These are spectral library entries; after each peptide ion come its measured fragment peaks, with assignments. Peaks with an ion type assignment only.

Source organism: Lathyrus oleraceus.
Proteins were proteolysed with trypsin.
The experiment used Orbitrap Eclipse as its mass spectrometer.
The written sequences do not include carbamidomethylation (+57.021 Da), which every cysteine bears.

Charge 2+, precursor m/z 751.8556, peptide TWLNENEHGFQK
<peaks>
288.1348 / 100.0 b2
260.1396 / 97.2 a2
1215.5760 / 78.2 y10
1102.4937 / 73.6 y9
471.2209 / 61.7 LNEN internal
608.2929 / 30.7 y10++
616.3223 / 28.6 y5
859.4077 / 25.5 y7
988.4504 / 23.6 y8
479.2619 / 21.4 y4
147.1127 / 18.1 y1
1085.4664 / 16.9 y9-NH3
1198.5504 / 13.4 y10-NH3
129.1018 / 12.7 y1-H2O
551.7507 / 11.4 y9++
</peaks>
Reliability: 99%

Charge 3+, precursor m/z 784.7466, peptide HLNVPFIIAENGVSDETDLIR
<peaks>
948.4651 / 100.0 y8
821.4696 / 73.0 b7
708.3852 / 40.6 b6
464.2635 / 33.1 b4
1104.5552 / 28.5 y10
934.5526 / 24.7 b8
861.4339 / 20.8 y7
653.3539 / 19.9 b12++
1218.6002 / 19.8 y11
746.4071 / 19.4 y6
1047.5339 / 14.6 y9
467.7812 / 13.1 b8++
175.1191 / 13.0 y1
401.2885 / 12.3 y3
617.3638 / 11.9 y5
1347.6411 / 11.6 y12
1005.5900 / 11.0 b9
411.2386 / 10.9 b7++
1418.6776 / 9.7 y13
251.1509 / 9.4 b2
1330.6204 / 8.8 y12-NH3
793.4741 / 7.4 a7
1401.6536 / 7.1 y13-NH3
1134.6326 / 7.0 b10
1305.6992 / 6.8 b12
503.3004 / 5.9 b9++
365.1942 / 5.8 b3
1201.5732 / 5.8 y11-NH3
201.0872 / 5.1 AE internal
516.3162 / 5.0 y4
930.4544 / 5.0 y8-H2O
347.1839 / 4.8 b3-H2O
110.0710 / 4.7 immonium H
436.2682 / 4.5 a4
288.2039 / 4.5 y2
223.1558 / 3.9 a2
120.0807 / 3.9 immonium F
1329.6321 / 3.5 y12-H2O
372.1530 / 3.2 AENG internal
315.1306 / 2.9 AEN internal
680.3862 / 2.9 a6
358.2140 / 2.9 PFI internal
245.1290 / 2.6 PF internal
172.0717 / 2.4 NG internal
1531.7649 / 2.4 y14
843.4290 / 2.4 y7-H2O
804.4467 / 2.3 b7-NH3
728.3948 / 2.3 y6-H2O
271.1407 / 2.2 NGV internal
185.1287 / 2.2 IA internal
301.1154 / 2.2 ENG internal
314.1720 / 2.1 IAE internal
</peaks>
Reliability: 99%